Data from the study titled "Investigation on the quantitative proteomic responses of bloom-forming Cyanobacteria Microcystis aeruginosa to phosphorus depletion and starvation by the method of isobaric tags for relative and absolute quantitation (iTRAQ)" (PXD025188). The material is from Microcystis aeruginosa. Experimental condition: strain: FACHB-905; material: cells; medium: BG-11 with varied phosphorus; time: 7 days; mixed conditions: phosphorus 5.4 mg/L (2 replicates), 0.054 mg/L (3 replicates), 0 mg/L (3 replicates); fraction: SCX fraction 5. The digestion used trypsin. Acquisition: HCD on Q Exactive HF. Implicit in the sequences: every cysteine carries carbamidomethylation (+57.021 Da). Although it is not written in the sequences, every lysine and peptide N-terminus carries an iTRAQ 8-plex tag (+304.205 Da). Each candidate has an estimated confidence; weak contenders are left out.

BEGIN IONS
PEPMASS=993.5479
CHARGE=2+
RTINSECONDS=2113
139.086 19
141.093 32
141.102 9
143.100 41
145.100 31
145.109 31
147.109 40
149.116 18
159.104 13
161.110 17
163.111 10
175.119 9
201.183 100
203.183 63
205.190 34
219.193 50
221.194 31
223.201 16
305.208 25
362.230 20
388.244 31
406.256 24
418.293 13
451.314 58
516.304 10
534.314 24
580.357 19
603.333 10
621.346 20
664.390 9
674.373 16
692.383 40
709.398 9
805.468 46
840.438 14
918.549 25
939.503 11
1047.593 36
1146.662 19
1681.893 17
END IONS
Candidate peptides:
- TQSALLEVMEEK | 90%
Elemental formula: C72[13C]14H148N20[15N]2O28S
Theoretical neutral mass: 1985.0965 Da
Error: -7.7 ppm
Cleavages seen: 11 of 11
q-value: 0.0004
From protein: Magnesium chelatase (MAE_36700, B0JNR2)
Residues: 112-123
Species: Microcystis aeruginosa
Precursor neutral mass: 1985.081 Da
Assignments:
305.208  intact tag
406.256  b1
451.314  y1
516.304  b2-H2O
534.314  b2
580.357  y2
603.333  b3-H2O
621.346  b3
664.390  a4
674.373  b4-H2O
692.383  b4
709.398  y3
805.468  b5
840.438  y4
918.549  b6
939.503  y5
1047.593  b7
1146.662  b8